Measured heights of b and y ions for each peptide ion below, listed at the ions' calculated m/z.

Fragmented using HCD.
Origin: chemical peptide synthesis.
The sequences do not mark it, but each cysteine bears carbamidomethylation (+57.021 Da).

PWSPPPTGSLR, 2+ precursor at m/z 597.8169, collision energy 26
175.119 4 y1
284.139 60 b2
288.203 3 y2
364.208 6 y7 2+
371.171 44 b3
412.735 47 y8 2+
456.251 5 y9 2+
468.224 1 b4
549.291 3 y10 2+
630.357 9 y6
727.410 17 y7
824.462 81 y8
911.495 100 y9
1097.574 5 y10

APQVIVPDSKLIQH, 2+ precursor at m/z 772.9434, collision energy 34
156.077 57 y1
169.097 18 b2
284.135 14 y2
297.156 55 b3
396.224 100 b4
397.219 24 y3
469.259 5 y8 2+
509.308 44 b5
510.303 23 y4
518.793 2 y9 2+
608.377 14 b6
638.398 5 y5
725.430 22 y6
737.425 6 y13 2+
840.457 5 y7
937.510 89 y8
1036.579 36 y9
1148.667 4 b11
1149.663 26 y10
1248.731 13 y11
1261.751 2 b12
1376.790 4 y12
1389.810 2 b13

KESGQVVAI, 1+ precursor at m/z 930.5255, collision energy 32
258.145 10 b2
345.177 8 b3
530.257 36 b5
629.325 93 b6
728.394 100 b7
799.431 54 b8

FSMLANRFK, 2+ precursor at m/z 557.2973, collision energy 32
147.113 7 y1
235.108 37 b2
294.181 5 y2
318.185 2 y5 2+
366.148 11 b3
374.727 15 y6 2+
410.710 1 b7 2+
440.247 31 y7 2+
450.282 4 y3
479.232 2 b4
483.763 36 y8 2+
550.269 1 b5
564.325 27 y4
635.362 100 y5
748.446 77 y6
820.413 7 b7
879.487 50 y7
966.519 32 y8

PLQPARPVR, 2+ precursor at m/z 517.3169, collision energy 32
175.119 100 y1
211.144 56 b2
339.203 71 b3
348.219 27 y6 2+
371.240 26 y3
412.248 56 y7 2+
468.791 37 y8 2+
663.394 14 b6
695.431 64 y6
823.490 21 y7
859.515 49 b8

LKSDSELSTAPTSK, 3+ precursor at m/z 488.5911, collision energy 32
147.113 11 y1
216.626 10 y4 2+
234.145 17 y2
242.186 12 b2
252.145 4 y5 2+
329.218 2 b3
330.664 11 b6 2+
335.193 6 y3
346.185 5 y7 2+
387.206 6 b7 2+
402.727 1 y8 2+
430.722 4 b8 2+
432.245 100 y4
444.245 6 b4
467.248 2 y9 2+
503.282 44 y5
531.277 6 b5
604.330 49 y6
660.320 72 b6
675.841 5 y13 2+
691.362 79 y7
773.404 16 b7
804.446 7 y8
860.436 2 b8
961.484 3 b9

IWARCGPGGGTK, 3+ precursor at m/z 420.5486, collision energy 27
147.113 4 y1
248.160 2 y2
258.642 1 y6 2+
264.158 1 b4 2+
300.171 4 b2
305.182 1 y3
362.203 1 y4
367.169 1 y8 2+
372.684 1 b6 2+
419.225 2 y5
445.219 4 y9 2+
449.721 1 b8 2+
480.738 89 y10 2+
516.278 3 y6
527.309 1 b4
557.267 1 b11 2+
573.299 2 y7
573.777 100 y11 2+
687.340 1 b5
733.330 1 y8
744.361 1 b6
889.431 1 y9
955.457 1 b9
960.468 1 y10
1012.478 1 b10

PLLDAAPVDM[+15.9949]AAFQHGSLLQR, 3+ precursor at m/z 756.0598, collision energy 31
175.119 27 y1
211.144 81 b2
324.228 13 b3
439.255 28 b4
510.292 16 b5
581.329 16 b6
614.333 7 y11 2+
673.399 20 y6
745.364 19 y13 2+
810.458 25 y7
843.425 100 y15 2+
878.944 25 y16 2+
914.462 23 y17 2+
938.517 18 y8
971.976 22 y18 2+
1028.518 43 y19 2+
1085.585 23 y9
1156.622 12 y10